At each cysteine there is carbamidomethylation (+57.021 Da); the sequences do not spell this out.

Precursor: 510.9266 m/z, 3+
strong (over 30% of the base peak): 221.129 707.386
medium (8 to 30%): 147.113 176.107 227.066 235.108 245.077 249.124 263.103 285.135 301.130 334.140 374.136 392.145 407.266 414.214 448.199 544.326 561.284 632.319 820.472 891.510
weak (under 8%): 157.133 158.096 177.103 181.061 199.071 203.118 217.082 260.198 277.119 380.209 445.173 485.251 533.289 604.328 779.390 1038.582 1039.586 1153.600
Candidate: TFEDFAIYHFIK - 0.99
Mods: none
Calculated mass: 1529.7555 Da
Matched intensity: 84%
Backbone bonds with an ion: 10 of 11
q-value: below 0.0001
Measured neutral mass: 1529.758 Da
Peak labels: {"y1": 147.11, "ED-CO internal": 217.08, "a2": 221.13, "ED-H2O internal": 227.07, "DF-CO internal": 235.11, "ED internal": 245.08, "b2": 249.12, "y2": 260.20, "DF internal": 263.10, "FE internal": 277.12, "HF internal": 285.14, "YH internal": 301.13, "DFA internal": 334.14, "FED-H2O internal": 374.14, "FED internal": 392.15, "y3": 407.27, "IYH internal": 414.21, "YHF internal": 448.20, "AIYH internal": 485.25, "y4": 544.33, "IYHF internal": 561.28, "y5": 707.39, "y6": 820.47, "y7": 891.51, "y8": 1038.58, "y8 M+1": 1039.59, "y9": 1153.60}

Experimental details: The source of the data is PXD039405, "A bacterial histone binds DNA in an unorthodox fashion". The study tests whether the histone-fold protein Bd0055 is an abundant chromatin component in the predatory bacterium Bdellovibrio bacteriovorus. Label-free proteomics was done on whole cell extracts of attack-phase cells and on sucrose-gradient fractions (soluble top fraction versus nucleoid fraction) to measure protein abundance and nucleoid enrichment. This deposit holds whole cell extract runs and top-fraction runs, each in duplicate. Conditions of this sample: organism: Bdellovibrio bacteriovorus; material: cells; extract: whole cell extract; method: Q Exactive, HCD, 120 min gradient. The protein sample was treated with trypsin for digestion. Fragmentation | HCD.